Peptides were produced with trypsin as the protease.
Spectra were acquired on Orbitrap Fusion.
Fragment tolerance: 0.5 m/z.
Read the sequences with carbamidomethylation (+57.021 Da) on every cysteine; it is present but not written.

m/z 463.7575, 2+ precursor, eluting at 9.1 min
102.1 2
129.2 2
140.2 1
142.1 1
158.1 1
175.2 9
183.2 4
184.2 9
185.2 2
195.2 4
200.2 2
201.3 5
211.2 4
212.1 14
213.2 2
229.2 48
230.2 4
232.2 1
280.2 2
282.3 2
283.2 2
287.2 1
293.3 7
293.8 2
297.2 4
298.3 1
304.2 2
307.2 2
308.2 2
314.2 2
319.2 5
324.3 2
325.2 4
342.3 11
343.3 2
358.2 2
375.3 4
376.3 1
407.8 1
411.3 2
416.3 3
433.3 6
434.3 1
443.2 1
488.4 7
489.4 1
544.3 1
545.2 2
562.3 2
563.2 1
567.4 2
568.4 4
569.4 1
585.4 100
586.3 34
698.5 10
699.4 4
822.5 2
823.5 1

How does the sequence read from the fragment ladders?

A precursor at m/z 463.7575 with charge 2+ means a neutral mass of 925.500 Da.

The y series goes from the C-terminus, and its starting value is water plus a proton (19.018):
y1 175.2: +156.2 = R
y3 375.3: +200.1 = maybe A + E, or L/I + S, or T + V; order not shown
y4 488.4: +113.1 = L/I
y5 585.4: +97.0 = P
y6 698.5: +113.1 = L/I
MH+ exceeds the last y ion by 228.0, corresponding to maybe D + L/I, or E + V, or M + P, or N + N; order not shown

The b ions, taken from the N-terminus, build up from a proton (1.007):
b2 229.2: +228.2 = maybe D + L/I, or E + V, or M + P, or N + N; order not shown
b3 342.3: +113.1 = L/I

Reading, N- to C-terminus: [228.2]LPL[200.1]R (unresolved stretches are given as masses). I and L are not distinguished.

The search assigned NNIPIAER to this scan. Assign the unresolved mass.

The gap of 228.2 is NN, calculated 228.086.
The gap of 200.1 is AE, calculated 200.080.
Its calculated mass is 925.498 Da, and the precursor gives 925.500.

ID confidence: 99%
Assignments: 175.2 -> y1; 375.3 -> y3; 488.4 -> y4; 585.4 -> y5; 293.3 -> y5²⁺; 698.5 -> y6; 229.2 -> b2; 342.3 -> b3; 358.2 -> y3-NH3; 568.4 -> y5-NH3; 211.2 -> b2-H2O; 212.1 -> b2-NH3; 325.2 -> b3-NH3; 201.3 -> a2; 314.2 -> a3; 376.3 -> y3+i; 489.4 -> y4+i; 569.4 -> y5-NH3+i; 586.3 -> y5+i; 699.4 -> y6+i